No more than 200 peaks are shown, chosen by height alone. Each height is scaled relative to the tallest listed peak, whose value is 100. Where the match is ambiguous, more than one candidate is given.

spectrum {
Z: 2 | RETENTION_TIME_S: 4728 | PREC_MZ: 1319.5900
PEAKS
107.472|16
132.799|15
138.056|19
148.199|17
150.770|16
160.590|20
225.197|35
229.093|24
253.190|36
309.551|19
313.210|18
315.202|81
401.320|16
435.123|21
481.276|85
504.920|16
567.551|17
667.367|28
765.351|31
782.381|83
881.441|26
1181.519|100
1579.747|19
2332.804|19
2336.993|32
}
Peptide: (+26)-LLNNWDVC(cam)ADMVGTFTDTEDPAK [toss-up, 40%]
Measured neutral mass: 2637.165 Da
Ion assignments: 225.197 [a2] | 229.093 [int(NN)] | 253.190 [b2] | 315.202 [y3] | 481.276 [b4] | 765.351 [b6-NH3] | 782.381 [b6] | 881.441 [b7] | 1181.519 [y11]

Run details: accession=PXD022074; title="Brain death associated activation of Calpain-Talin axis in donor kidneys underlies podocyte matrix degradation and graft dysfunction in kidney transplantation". The biological material was derived from Homo sapiens. Recorded for this sample: run type: fraction series; material: kidney cortex biopsy, pooled; fraction: gel slice 21. Digestion of the proteins employed trypsin. The mass spectrometer used for acquisition was Q Exactive HF.